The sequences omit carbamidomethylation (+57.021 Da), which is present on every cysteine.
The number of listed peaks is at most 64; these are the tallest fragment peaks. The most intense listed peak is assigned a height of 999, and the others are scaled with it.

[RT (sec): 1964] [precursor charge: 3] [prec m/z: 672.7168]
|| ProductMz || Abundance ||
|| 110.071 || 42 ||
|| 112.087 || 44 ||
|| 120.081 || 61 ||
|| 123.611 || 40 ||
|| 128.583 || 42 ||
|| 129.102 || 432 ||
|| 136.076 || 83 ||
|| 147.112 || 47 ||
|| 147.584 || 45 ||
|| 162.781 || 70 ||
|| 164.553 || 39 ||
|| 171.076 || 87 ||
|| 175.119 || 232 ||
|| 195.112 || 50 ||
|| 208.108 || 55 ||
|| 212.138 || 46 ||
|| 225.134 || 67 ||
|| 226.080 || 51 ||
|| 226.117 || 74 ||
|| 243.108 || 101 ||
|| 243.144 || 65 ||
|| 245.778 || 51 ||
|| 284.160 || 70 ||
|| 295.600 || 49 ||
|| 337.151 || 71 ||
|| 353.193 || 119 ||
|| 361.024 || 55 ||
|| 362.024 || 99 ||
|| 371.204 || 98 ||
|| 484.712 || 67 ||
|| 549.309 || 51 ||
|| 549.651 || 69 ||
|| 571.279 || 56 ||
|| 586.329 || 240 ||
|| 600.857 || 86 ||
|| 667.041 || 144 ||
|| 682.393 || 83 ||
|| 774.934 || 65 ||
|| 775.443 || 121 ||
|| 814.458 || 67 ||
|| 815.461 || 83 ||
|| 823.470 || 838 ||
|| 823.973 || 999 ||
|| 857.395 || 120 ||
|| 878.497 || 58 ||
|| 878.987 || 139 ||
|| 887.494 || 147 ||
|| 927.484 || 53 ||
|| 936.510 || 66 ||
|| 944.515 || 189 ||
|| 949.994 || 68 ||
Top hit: KNQPGKYSQLVVETIRR, 90%
Modified residues: none | Elemental formula: C88H150N28O26 | Source protein: Histone H1.10 (H1-10, Q92522) | Position in protein: 42-58 | Neutral mass: 2015.129 Da
Labelled peaks: 112.087 = immonium R-NH3 | 136.076 = immonium Y | 175.119 = y1 | 225.134 = b2-H2O | 226.117 = b2-NH3 | 243.108 = internal NQ | 243.144 = b2 | 353.193 = b3-H2O | 371.204 = b3 | 600.857 = y10 2+ | 667.041 = precursor-NH3 3+ | 682.393 = y11 2+ | 774.934 = y13 2+ | 814.458 = y14-H2O 2+ | 823.470 = y14 2+ | 823.973 = y14 2+ isotope | 878.497 = y15-H2O 2+ | 878.987 = y15-NH3 2+ | 887.494 = y15 2+ | 944.515 = y16 2+

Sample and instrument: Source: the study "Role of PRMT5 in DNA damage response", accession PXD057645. Taxon: Homo sapiens. The sample: treatment: untreated. The protease here was trypsin. The instrument in this experiment was Orbitrap Exploris 240; ions were fragmented by HCD.